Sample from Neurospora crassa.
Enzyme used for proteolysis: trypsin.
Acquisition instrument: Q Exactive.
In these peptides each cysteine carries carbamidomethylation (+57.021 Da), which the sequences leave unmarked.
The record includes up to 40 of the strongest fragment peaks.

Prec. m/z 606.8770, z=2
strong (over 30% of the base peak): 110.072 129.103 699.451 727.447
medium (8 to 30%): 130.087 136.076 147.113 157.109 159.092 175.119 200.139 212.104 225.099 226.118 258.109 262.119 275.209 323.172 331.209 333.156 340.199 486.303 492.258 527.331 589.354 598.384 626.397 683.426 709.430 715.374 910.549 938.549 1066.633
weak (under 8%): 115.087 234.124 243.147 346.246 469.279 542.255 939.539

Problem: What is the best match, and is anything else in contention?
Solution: RGISIVTPNKK
P(correct): 99%

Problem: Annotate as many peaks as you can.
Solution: 147.11 [y1], 275.21 [y2], 486.30 [y4], 527.33 [b5], 626.40 [b6], 727.45 [b7], 938.55 [b9], 1066.63 [b10], 129.10 [y1-18], 130.09 [y1-17], 469.28 [y4-17], 709.43 [b7-18], 699.45 [a7], 910.55 [a9], 340.20 [int PNK]